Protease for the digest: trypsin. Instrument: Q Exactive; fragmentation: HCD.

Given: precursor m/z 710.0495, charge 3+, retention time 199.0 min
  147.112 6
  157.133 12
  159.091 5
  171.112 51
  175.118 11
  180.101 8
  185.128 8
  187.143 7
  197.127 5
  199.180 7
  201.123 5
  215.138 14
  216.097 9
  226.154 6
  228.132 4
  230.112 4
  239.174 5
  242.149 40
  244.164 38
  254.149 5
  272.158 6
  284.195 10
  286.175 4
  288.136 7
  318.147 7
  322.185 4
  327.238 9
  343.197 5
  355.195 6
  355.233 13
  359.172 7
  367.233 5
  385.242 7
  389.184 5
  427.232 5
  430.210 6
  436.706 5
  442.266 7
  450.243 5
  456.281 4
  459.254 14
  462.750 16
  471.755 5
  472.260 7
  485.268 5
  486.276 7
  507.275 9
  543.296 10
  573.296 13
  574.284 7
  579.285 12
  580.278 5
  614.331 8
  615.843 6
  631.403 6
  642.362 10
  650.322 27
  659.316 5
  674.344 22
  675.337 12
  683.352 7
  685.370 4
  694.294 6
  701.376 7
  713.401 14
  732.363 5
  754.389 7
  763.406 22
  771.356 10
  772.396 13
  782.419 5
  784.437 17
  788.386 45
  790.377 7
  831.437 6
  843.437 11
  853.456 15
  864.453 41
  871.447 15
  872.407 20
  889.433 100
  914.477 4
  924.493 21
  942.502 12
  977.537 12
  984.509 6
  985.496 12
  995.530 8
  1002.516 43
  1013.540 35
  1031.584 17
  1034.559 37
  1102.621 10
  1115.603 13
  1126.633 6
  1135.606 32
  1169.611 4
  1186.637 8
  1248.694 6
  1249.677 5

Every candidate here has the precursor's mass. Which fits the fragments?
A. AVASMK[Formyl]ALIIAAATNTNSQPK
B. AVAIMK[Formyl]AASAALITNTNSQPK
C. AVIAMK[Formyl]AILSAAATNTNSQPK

Option B, AVAIMK[Formyl]AASAALITNTNSQPK. b and y ions with a match: 9 for A, 22 for B and 13 for C.

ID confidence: 90%
Marked peaks: y1 at 147.112; int. AI-CO at 157.133; b2 at 171.112; int. AI at 185.128; int. IT-CO at 187.143; int. IT-H2O at 197.127; int. IT at 215.138; int. TN at 216.097; y2-H2O at 226.154; int. K[Formyl]A at 228.132; int. AAS at 230.112; b3 at 242.149; y2 at 244.164; int. VAI at 284.195; int. MK[Formyl] at 288.136; a4 at 327.238; int. SAAL at 343.197; y3-NH3 at 355.195; b4 at 355.233; int. MK[Formyl]A at 359.172; b9-H2O^2+ at 427.232; int. MK[Formyl]AA at 430.210; y8-NH3^2+ at 436.706; int. LITN at 442.266; y4 at 459.254; b10-H2O^2+ at 462.750; b10^2+ at 471.755; int. AIMK[Formyl] at 472.260; b5 at 486.276; b11^2+ at 507.275; y5 at 573.296; b6 at 642.362; y6 at 674.344; b7 at 713.401; y7-NH3 at 771.356; b8 at 784.437; y7 at 788.386; b9-H2O at 853.456; y8-NH3 at 872.407; y8 at 889.433; b10-H2O at 924.493; b10 at 942.502; y9-H2O at 984.509; y9-NH3 at 985.496; b11-H2O at 995.530; y9 at 1002.516; b11 at 1013.540; y10 at 1115.603; b12 at 1126.633; y11-NH3 at 1169.611; y11 at 1186.637